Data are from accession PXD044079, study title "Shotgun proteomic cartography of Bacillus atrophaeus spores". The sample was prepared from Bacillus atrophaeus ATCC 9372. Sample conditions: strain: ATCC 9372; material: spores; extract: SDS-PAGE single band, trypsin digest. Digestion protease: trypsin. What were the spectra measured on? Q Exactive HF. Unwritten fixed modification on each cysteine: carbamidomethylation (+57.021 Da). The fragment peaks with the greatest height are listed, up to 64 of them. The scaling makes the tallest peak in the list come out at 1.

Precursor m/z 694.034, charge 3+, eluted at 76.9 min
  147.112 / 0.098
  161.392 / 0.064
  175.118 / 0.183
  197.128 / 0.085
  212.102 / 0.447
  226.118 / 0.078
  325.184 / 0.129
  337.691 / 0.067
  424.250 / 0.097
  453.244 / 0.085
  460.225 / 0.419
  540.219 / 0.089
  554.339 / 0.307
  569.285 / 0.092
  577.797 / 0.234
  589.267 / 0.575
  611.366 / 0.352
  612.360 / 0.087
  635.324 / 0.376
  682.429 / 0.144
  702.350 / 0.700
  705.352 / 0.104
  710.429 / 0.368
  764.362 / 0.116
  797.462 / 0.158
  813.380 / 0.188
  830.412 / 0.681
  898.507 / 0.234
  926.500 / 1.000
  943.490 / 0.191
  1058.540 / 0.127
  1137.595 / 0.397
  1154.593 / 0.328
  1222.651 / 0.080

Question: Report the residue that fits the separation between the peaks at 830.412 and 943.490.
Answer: The residue mass of leucine or isoleucine (L/I) is 113.084, which matches the gap of 113.078.

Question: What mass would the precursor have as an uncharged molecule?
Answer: 2079.080 Da, where the mass equals 3 times (m/z − 1.00728).

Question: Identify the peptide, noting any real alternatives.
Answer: RANVLGVSEPNIQIEGNNR, 99%

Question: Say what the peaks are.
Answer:
175.118 → y1
212.102 → int(PN)
325.184 → int(PNI)
453.244 → int(PNIQ)
460.225 → y4
554.339 → b5
569.285 → y10-NH3++
577.797 → y10++
589.267 → y5
611.366 → b6
682.429 → a7
702.350 → y6
710.429 → b7
797.462 → b8
813.380 → y7-NH3
830.412 → y7
898.507 → a9
926.500 → b9
943.490 → y8
1137.595 → b11
1154.593 → y10

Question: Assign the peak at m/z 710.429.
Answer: m/z 710.429 is assigned as b7, that is, the first 7 residues (RANVLGV), charge 1+.